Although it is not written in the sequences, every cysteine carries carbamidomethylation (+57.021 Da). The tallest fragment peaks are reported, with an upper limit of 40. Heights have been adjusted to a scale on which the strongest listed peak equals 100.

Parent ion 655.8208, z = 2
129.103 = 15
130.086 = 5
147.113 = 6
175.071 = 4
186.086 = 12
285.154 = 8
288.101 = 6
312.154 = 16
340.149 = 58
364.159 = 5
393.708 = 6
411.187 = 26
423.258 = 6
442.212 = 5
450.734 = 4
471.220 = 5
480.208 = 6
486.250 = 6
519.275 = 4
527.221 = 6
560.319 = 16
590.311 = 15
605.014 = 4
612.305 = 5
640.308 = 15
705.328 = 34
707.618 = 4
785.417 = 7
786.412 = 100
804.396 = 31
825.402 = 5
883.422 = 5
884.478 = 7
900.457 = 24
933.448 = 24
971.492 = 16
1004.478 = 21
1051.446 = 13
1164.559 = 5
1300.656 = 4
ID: (-17.03)-QEVANPEHYIK
Est. probability: 99%
Modifications: cyclisation to pyroglutamate on the N-terminus
Molecular formula: C59H87N15O19
Share of listed intensity explained: 65%
Protein: Eukaryotic translation initiation factor 4E (EIF4E, P06730)
Residues: 26-36
Precursor neutral mass: 1309.627 Da
Stretches of unproven order: Q1-V3, P6-E7
Explained peaks:
129.103 = 15 <y1-H2O>
130.086 = 5 <y1-NH3>
147.113 = 6 <y1>
175.071 = 4 <?>
186.086 = 12 <internal AN>
285.154 = 8 <internal VAN>
288.101 = 6 <?>
312.154 = 16 <a3>
340.149 = 58 <b3>
364.159 = 5 <internal PEH>
393.708 = 6 <y6^2>
411.187 = 26 <b4>
423.258 = 6 <y3>
442.212 = 5 <?>
450.734 = 4 <y7^2>
471.220 = 5 <?>
480.208 = 6 <?>
486.250 = 6 <y8^2>
519.275 = 4 <?>
527.221 = 6 <internal PEHY>
560.319 = 16 <y4>
590.311 = 15 <?>
605.014 = 4 <?>
612.305 = 5 <?>
640.308 = 15 <internal PEHYI>
705.328 = 34 <?>
707.618 = 4 <?>
785.417 = 7 <?>
786.412 = 100 <y6>
804.396 = 31 <?>
825.402 = 5 <?>
883.422 = 5 <y7-NH3>
884.478 = 7 <?>
900.457 = 24 <y7>
933.448 = 24 <?>
971.492 = 16 <y8>
1004.478 = 21 <?>
1051.446 = 13 <b9>
1164.559 = 5 <?>
1300.656 = 4 <?>

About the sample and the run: Sample origin: Homo sapiens. How were the ions fragmented? By HCD.